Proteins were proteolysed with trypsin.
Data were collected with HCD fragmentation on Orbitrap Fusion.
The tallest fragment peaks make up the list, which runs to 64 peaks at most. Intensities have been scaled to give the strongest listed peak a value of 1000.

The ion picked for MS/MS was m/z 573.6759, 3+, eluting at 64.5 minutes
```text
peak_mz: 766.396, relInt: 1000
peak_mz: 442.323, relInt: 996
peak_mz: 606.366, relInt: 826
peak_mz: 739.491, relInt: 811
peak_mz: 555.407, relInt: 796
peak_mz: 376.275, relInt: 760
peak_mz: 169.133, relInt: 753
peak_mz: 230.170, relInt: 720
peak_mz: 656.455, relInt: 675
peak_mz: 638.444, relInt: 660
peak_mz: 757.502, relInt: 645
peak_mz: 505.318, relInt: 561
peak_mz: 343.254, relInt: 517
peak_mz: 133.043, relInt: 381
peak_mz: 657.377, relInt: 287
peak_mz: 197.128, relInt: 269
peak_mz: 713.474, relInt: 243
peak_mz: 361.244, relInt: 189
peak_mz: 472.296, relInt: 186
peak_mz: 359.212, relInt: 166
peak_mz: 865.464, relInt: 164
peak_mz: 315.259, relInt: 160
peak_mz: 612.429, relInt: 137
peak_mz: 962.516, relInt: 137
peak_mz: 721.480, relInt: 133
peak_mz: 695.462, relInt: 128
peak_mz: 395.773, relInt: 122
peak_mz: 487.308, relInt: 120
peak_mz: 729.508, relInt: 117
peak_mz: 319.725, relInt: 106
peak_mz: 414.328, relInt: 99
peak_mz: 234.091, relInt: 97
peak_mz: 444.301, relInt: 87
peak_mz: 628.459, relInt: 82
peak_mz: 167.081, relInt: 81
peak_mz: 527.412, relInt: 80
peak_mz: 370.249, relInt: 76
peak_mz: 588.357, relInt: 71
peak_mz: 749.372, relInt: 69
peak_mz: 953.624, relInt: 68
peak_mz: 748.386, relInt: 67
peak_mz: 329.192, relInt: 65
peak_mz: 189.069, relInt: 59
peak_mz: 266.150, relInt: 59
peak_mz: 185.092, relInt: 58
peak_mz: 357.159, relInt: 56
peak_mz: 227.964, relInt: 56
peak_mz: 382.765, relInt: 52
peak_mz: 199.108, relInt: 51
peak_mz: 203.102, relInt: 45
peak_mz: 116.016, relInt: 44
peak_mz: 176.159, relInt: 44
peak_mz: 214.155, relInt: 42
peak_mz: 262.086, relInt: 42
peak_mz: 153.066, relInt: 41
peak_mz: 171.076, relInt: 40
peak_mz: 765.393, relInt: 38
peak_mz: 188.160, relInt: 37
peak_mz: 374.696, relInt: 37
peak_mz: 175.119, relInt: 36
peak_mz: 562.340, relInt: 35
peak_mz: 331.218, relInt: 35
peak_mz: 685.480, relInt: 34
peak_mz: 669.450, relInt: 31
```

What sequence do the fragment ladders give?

For precursor m/z 573.6759 and charge 3+: neutral mass 1718.006 Da.

y series, read from the C-terminus, starting from water plus a proton (19.018):
y1 376.275: +357.257 = K(+229.16)
y2 505.318: +129.043 = E
y3 606.366: +101.048 = T
y4 766.396: +160.030 = C(+57.02)
y5 865.464: +99.068 = V
y6 962.516: +97.052 = P
The gap from the last y ion to the whole peptide (MH+) is 756.50, which corresponds to a stretch of undetermined residues

With a proton (1.007) as the starting point, the b ladder from the N-terminus reads:
b1 343.254: +342.247 = L/I with the terminal +229.16
b2 442.323: +99.069 = V
b3 555.407: +113.084 = L/I
b4 656.455: +101.048 = T
b5 757.502: +101.047 = T
b7 953.624: +196.122 = perhaps P + V (order unknown)

Calculated mass 1718.005 Da; matched peptide [+229.1629]-IVLTTPVC[+57.0215]TEK[+229.1629]. Note that the steps do not separate L from I.

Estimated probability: 0.99
Fragment annotation:
133.04  imm. C(cam)
169.13  int. PV-28
185.09  int. TT-18
197.13  int. PV
199.11  int. TP
203.10  int. TT
230.17  intact tag
234.09  int. C[+57.0215]T-28
262.09  int. C[+57.0215]T
315.26  a1
343.25  b1
357.16  int. PVC[+57.0215]
374.70  y4-18(2+)
376.28  y1
414.33  a2
442.32  b2
487.31  y2-18
505.32  y2
527.41  a3
555.41  b3
588.36  y3-18
606.37  y3
628.46  a4
638.44  b4-18
656.46  b4
729.51  a5
739.49  b5-18
748.39  y4-18
749.37  y4-17
757.50  b5
766.40  y4
865.46  y5
953.62  b7
962.52  y6